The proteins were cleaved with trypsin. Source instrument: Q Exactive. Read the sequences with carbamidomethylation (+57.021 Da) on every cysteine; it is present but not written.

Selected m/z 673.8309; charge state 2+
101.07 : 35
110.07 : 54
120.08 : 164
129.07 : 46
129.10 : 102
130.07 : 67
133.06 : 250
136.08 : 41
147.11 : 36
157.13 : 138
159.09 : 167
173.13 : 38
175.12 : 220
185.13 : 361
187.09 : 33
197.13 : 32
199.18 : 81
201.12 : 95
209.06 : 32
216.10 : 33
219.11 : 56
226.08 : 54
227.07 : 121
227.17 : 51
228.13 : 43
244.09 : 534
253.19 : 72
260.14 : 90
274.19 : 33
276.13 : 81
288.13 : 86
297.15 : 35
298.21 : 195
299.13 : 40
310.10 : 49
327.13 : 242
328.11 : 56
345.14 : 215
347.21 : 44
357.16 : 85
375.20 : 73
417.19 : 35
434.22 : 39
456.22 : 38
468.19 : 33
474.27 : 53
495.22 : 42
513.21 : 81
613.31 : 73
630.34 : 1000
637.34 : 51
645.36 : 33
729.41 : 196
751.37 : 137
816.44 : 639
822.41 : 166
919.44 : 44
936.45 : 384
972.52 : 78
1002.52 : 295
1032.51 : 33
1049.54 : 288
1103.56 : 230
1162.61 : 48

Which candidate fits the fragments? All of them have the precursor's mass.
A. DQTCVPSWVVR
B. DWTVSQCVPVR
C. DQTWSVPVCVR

Final answer: C, DQTWSVPVCVR.

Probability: 0.99
Annotation: 101.07 -> Q immonium, 159.09 -> W immonium, 175.12 -> y1, 197.13 -> int VP, 216.10 -> a2, 226.08 -> b2-H2O, 227.07 -> b2-NH3, 244.09 -> b2, 260.14 -> int TW-CO, 274.19 -> y2, 288.13 -> int TW, 327.13 -> b3-H2O, 328.11 -> b3-NH3, 345.14 -> b3, 417.19 -> y3-NH3, 434.22 -> y3, 456.22 -> int VPVC, 513.21 -> b4-H2O, 613.31 -> y5-NH3, 630.34 -> y5, 729.41 -> y6, 816.44 -> y7, 1002.52 -> y8, 1103.56 -> y9
Probably mixed in: LAILNANYVAER (2+, m/z 673.87): 185.13 -> b2, 298.21 -> b3, 474.27 -> y4, 751.37 -> y6, 822.41 -> y7, 936.45 -> y8, 1049.54 -> y9, 1162.61 -> y10